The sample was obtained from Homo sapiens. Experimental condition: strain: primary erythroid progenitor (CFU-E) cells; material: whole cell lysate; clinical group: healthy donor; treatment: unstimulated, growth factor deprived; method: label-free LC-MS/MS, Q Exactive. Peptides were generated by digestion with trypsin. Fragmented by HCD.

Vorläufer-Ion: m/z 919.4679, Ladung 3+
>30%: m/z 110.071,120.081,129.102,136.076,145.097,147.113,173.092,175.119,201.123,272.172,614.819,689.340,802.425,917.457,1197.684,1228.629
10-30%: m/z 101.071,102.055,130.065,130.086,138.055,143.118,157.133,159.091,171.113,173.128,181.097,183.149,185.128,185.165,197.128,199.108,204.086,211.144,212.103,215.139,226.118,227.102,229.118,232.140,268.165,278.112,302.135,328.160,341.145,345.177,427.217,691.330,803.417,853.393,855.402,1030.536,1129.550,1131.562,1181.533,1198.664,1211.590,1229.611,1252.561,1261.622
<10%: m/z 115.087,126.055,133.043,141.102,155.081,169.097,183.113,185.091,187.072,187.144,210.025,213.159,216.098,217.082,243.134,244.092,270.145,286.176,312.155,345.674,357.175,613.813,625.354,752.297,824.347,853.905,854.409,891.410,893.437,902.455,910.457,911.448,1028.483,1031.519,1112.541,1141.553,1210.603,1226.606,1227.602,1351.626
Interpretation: TAEPLLDKESISENPTLDLPC(+57.02)SIGR at M+1
Reliability: 90%
Other candidates: none in contention
Modified residues: carbamidomethylation on C21 | Calculated mass: 2754.3746 Da | Bond coverage: 10 of 24
Ion assignments: 102.055 (Imm-E), 133.043 (Imm-C(cam)), 145.097 (a2+), 155.081 (b2-H2O+), 173.092 (b2+), 175.119 (y1+), 232.140 (y2+), 302.135 (b3+), 341.145 (internal ENP), 345.177 (y6++), 427.217 (internal PTLD), 614.819 (y11++), 625.354 (b6+), 689.340 (y6+), 802.425 (y7+), 911.448 (b17-NH3++), 917.457 (y8+), 1030.536 (y9+), 1228.629 (y11+)